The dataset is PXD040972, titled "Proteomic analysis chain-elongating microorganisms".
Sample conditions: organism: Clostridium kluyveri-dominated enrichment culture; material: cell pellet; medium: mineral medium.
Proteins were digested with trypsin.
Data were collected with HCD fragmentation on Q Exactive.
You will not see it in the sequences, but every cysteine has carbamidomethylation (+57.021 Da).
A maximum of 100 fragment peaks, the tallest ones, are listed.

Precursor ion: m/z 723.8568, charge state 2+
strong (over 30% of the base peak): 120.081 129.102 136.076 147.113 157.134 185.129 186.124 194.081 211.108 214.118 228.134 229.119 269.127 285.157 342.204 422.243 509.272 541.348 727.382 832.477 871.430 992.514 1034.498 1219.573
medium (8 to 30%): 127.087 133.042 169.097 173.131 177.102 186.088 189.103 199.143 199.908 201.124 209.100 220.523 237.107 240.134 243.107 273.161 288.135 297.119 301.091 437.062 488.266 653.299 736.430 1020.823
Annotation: 120.081 [immonium F] | 129.102 [y1-18] | 136.076 [immonium Y] | 147.113 [y1] | 186.088 [internal GGA] | 211.108 [b2-17] | 228.134 [b2] | 243.107 [internal QGG] | 285.157 [b3] | 422.243 [y3] | 509.272 [y4] | 727.382 [y6] | 871.430 [y8] | 1034.498 [y9] | 1219.573 [y12]
Rank 1: VQGGAYGSFASFQK (confidence 0.99)
Mods: none
Molecular formula: C66H95N17O20
Observed mass: 1445.699 Da